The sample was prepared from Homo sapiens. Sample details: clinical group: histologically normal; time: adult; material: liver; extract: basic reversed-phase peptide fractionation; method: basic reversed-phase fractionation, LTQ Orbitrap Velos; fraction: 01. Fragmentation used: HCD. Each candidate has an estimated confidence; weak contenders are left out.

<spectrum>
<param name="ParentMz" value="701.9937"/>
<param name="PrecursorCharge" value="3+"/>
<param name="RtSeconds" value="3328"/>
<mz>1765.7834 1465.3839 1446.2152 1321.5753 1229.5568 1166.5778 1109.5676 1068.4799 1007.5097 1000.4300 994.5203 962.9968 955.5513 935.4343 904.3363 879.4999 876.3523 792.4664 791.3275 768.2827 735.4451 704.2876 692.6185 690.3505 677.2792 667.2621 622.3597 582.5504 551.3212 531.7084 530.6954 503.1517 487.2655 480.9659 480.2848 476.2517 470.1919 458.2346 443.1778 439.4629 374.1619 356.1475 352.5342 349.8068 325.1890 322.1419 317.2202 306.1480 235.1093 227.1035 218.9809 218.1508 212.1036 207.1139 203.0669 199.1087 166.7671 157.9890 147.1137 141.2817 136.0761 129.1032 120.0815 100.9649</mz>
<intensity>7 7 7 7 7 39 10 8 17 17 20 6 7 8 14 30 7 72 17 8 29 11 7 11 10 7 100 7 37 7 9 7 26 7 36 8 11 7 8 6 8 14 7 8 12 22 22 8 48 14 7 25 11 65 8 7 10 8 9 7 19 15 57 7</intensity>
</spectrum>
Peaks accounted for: F immonium at 120.0815; y1-H2O at 129.1032; Y immonium at 136.0761; y1 at 147.1137; int(PE-CO) at 199.1087; int(DS) at 203.0669; a2 at 207.1139; y2 at 218.1508; int(PE) at 227.1035; b2 at 235.1093; int(AAY) at 306.1480; y3 at 317.2202; b3 at 322.1419; int(PEE) at 356.1475; int(SPEE) at 443.1778; int(PEEN) at 470.1919; y4 at 480.2848; y5 at 551.3212; y6 at 622.3597; b6 at 677.2792; y7 at 735.4451; b7 at 791.3275; y8 at 792.4664; y9 at 879.4999; y18^2+ at 935.4343; y10 at 994.5203; y12 at 1166.5778
Peptide candidates:
  SFSPEENFGDDSGLAAYVAK (0.99)
Calculated mass: 2102.9433 Da | Error: +7.6 ppm | Intensity explained: 69% | Source protein: 2-Hydroxyacid oxidase 1 (HAO1, Q9UJM8) | Protein's organism: Homo sapiens